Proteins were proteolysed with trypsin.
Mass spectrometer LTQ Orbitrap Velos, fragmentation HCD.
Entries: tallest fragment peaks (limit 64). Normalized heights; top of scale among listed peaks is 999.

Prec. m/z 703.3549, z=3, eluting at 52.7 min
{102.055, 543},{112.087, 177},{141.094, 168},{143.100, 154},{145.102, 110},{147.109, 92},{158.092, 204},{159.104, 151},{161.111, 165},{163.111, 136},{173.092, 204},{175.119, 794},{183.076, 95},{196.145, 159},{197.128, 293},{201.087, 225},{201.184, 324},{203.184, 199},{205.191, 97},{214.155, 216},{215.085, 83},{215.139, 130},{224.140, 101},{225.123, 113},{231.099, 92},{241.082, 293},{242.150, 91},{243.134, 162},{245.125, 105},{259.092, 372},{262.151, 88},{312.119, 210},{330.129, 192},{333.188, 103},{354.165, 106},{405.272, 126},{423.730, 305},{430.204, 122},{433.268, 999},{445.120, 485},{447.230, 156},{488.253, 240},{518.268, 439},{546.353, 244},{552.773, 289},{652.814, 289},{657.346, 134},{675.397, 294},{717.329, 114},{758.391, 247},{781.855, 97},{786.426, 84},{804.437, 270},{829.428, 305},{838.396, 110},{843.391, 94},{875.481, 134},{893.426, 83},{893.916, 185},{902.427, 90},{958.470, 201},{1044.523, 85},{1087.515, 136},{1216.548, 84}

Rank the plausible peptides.
1) [iTRAQ8plex]-QLEEAEEEATRANASR (0.99)

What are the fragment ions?
immonium E 102.055
immonium R-NH3 112.087
y1-NH3 158.092
int. AT 173.092
y1 175.119
int. EA-H2O 183.076
int. EA 201.087
int. LE-CO 215.139
int. LE-H2O 225.123
int. EE-CO 231.099
int. EE-H2O 241.082
int. LE 243.134
y2-NH3 245.125
int. EE 259.092
y2 262.151
int. EEA-H2O 312.119
int. EEA 330.129
y3 333.188
a1 405.272
y8^2 423.730
y4-NH3 430.204
b1 433.268
y4 447.230
y9^2 488.253
y5 518.268
b2 546.353
y10^2 552.773
y12^2 652.814
y6-NH3 657.346
b3 675.397
y13^2 717.329
y7-NH3 758.391
y14^2 781.855
b4-H2O 786.426
b4 804.437
y8-NH3 829.428
y15^2 838.396
b5 875.481
y9-NH3 958.470
y10-NH3 1087.515
y11-NH3 1216.548

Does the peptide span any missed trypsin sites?
Missed after R11; count 1.

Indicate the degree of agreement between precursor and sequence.
The calculated m/z is 703.3556, so the error is -0.9 ppm.

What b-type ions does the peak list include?
b1, b2, b3, b4 and b5.

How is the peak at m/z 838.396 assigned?
The peak at m/z 838.396 is the ion y15^2, which here means the last 15 residues (LEEAEEEATRANASR), charge 2+.